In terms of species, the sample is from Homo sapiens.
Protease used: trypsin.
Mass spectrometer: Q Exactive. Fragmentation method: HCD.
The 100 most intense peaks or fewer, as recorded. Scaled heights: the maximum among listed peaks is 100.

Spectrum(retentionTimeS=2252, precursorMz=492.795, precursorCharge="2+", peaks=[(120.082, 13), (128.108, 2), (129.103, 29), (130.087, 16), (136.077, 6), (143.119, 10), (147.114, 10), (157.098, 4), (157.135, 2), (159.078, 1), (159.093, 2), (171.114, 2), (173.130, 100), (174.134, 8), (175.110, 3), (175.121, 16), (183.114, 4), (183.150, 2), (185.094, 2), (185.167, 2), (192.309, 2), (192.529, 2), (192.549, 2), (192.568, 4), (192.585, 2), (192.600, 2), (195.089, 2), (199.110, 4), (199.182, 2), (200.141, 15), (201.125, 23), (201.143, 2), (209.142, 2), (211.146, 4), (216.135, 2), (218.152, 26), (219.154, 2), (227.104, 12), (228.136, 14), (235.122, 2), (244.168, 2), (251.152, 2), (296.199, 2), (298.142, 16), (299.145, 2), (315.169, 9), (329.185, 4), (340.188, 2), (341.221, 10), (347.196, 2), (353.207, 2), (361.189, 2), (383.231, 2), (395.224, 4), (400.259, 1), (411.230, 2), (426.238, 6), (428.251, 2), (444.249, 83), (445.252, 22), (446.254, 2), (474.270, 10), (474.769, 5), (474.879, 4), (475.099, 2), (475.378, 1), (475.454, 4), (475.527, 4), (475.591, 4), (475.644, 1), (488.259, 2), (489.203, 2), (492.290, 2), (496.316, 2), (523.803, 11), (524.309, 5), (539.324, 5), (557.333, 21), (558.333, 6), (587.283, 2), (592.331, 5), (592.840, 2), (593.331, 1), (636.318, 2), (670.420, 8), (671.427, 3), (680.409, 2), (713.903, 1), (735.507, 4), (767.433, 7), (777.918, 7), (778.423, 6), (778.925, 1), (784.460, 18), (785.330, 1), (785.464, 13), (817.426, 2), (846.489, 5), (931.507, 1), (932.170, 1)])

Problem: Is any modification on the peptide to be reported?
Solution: No, none.

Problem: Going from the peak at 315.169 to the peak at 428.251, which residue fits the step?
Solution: Gap of 113.082 observed, consistent with residue mass 113.084 for leucine or isoleucine (L/I).

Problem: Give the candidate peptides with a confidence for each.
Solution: SLNLLPEAK (0.99)

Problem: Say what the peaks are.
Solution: 129.103 -> y1-18 | 130.087 -> y1-17 | 147.114 -> y1 | 173.130 -> a2 | 174.134 -> a2 13C | 183.114 -> b2-18 | 183.150 -> internal-LP-28 | 199.110 -> internal-PE-28 | 200.141 -> y2-18 | 201.125 -> b2 | 201.143 -> y2-18 13C | 211.146 -> internal-LP | 218.152 -> y2 | 219.154 -> y2 13C | 227.104 -> internal-PE | 228.136 -> internal-LN | 298.142 -> b3-17 | 299.145 -> b3-17 13C | 315.169 -> b3 | 329.185 -> y3-18 | 340.188 -> internal-LPE | 341.221 -> internal-LNL | 347.196 -> y3 | 400.259 -> a4 | 411.230 -> b4-17 | 426.238 -> y4-18 | 428.251 -> b4 | 444.249 -> y4 | 445.252 -> y4 13C | 446.254 -> y4 13C2 | 539.324 -> y5-18 | 557.333 -> y5 | 558.333 -> y5 13C | 670.420 -> y6 | 671.427 -> y6 13C | 767.433 -> b7 | 784.460 -> y7 | 785.464 -> y7 13C

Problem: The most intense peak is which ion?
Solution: m/z 173.130 represents a2, namely the first 2 residues (SL), charge 1+, minus CO.